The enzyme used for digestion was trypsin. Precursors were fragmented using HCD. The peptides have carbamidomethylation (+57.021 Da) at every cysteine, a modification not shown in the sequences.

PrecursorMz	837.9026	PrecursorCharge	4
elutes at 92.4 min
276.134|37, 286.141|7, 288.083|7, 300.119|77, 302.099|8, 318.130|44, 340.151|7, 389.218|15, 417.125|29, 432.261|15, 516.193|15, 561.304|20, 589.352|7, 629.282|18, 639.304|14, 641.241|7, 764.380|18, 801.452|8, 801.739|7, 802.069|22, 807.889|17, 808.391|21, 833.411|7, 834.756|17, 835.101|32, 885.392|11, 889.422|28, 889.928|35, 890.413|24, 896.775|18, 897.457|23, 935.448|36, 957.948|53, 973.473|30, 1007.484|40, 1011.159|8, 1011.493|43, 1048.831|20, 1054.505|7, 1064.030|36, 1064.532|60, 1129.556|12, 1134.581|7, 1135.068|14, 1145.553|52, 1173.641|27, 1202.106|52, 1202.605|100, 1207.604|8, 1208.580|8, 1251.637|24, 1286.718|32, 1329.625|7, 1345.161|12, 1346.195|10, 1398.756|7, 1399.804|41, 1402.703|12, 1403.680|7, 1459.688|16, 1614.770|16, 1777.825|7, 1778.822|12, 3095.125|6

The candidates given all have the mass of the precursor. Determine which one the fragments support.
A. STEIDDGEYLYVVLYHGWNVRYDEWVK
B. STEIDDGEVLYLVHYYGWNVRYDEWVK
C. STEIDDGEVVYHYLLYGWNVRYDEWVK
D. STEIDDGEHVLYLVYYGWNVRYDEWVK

The answer is B. Count the b and y ions that match: 9 for A, 19 for B, 13 for C and 13 for D.

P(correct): 0.99
Peak assignments:
internal GEV: 286.141
internal DDG: 288.083
b3-H2O: 300.119
internal DGE: 302.099
b3: 318.130
internal DDGE: 417.125
y3: 432.261
y4: 561.304
y18+++: 801.739
y12++: 807.889
y12++ 13C: 808.391
precursor-H2O++++: 833.411
y19+++: 834.756
y13++: 889.422
y13++ 13C: 889.928
y21+++: 896.775
y14++: 957.948
y23+++: 973.473
y15++: 1007.484
y24+++: 1011.159
y16++: 1064.030
y16++ 13C: 1064.532
y17++: 1145.553
y18++: 1202.106
y18++ 13C: 1202.605
y19++: 1251.637
y23++: 1459.688
y12: 1614.770
y13: 1777.825
y13 13C: 1778.822